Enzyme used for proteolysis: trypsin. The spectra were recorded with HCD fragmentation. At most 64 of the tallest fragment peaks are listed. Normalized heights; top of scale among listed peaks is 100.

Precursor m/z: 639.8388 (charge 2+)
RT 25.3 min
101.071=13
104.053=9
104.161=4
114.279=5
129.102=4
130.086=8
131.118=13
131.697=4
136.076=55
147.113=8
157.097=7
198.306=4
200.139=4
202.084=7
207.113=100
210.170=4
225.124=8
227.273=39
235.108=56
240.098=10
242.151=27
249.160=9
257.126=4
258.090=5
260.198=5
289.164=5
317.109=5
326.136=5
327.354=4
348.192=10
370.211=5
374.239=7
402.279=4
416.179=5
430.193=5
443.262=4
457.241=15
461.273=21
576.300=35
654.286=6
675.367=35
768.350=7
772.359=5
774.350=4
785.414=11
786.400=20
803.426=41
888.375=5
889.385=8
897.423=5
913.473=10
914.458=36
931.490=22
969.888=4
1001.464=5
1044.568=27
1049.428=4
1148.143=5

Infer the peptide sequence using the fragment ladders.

The precursor at m/z 639.8388 with charge 2+ has a neutral mass of 1277.663 Da.

From a start of water plus a proton (19.018), the y ions read from the C-terminal end:
y1 147.113: +128.095 = K
y2 260.198: +113.085 = L/I
y3 374.239: +114.041 = N
y4 461.273: +87.034 = S
y5 576.300: +115.027 = D
y6 675.367: +99.067 = V
y7 803.426: +128.059 = Q
y8 931.490: +128.064 = Q
y9 1044.568: +113.078 = L/I
Last y ion to whole peptide (MH+): 234.10 = a gap (could be A + Y, or F + S, or H + P, in either order)

The b ions, taken from the N-terminus, build up from a proton (1.007):
b2 235.108: +234.101 = a gap (could be A + Y, or F + S, or H + P, in either order)
b3 348.192: +113.084 = L/I

So far the sequence reads <gap 234.101>LQQVDSNLK, with masses in place of the unread parts. Any L could be I.

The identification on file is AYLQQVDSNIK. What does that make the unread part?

AY accounts for the 234.101 gap (calc. 234.100).
The peptide's calculated mass is 1277.662 Da.

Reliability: 99%
Identified fragments: 147.113 (y1); 260.198 (y2); 374.239 (y3); 461.273 (y4); 576.300 (y5); 675.367 (y6); 803.426 (y7); 931.490 (y8); 1044.568 (y9); 235.108 (b2); 348.192 (b3); 129.102 (y1-H2O); 130.086 (y1-NH3); 443.262 (y4-H2O); 785.414 (y7-H2O); 786.400 (y7-NH3); 913.473 (y8-H2O); 914.458 (y8-NH3); 457.241 (y8-H2O++); 1001.464 (b9-H2O); 207.113 (a2); 202.084 (internal SN); 242.151 (internal LQ); 257.126 (internal QQ); 317.109 (internal DSN); 370.211 (internal LQQ); 416.179 (internal VDSN); 430.193 (internal QVDS); 101.071 (immonium Q); 136.076 (immonium Y)